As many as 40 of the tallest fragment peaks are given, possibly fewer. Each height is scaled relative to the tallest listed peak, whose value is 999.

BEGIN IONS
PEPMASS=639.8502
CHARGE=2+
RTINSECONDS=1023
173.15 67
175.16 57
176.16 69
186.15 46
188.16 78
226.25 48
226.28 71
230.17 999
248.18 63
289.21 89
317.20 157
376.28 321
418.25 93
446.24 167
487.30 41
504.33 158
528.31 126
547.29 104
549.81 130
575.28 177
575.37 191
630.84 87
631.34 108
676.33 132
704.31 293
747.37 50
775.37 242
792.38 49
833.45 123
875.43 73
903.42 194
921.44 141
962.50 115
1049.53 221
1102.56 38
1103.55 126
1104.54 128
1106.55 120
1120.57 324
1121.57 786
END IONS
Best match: [TMT6plex]-SEEEAQK[TMT6plex] (99%)
Formula: C48[13C]8H93N11[15N]2O20
Precursor error: -0.8 ppm
Share of listed intensity explained: 53%
Backbone bonds with an ion: 6 of 6
Ion assignments:
* 230.17 = whole tag
* 289.21 = a1
* 317.20 = b1
* 376.28 = y1
* 418.25 = a2
* 446.24 = b2
* 487.30 = y2-NH3
* 504.33 = y2
* 547.29 = a3
* 575.28 = b3
* 575.37 = y3
* 630.84 = prec-H2O^2
* 631.34 = prec-NH3^2
* 747.37 = a5
* 775.37 = b5
* 833.45 = y5
* 875.43 = a6
* 903.42 = b6
* 962.50 = y6

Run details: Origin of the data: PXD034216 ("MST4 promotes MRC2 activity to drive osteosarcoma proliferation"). Biological source: Homo sapiens. The sample: strain: SaOS-2; material: osteosarcoma cells; tmt mix: MST4 overexpression and empty vector control, three replicates each. The digest was prepared with trypsin. The peptide ions were fragmented by HCD; the mass spectrometer was Orbitrap Fusion.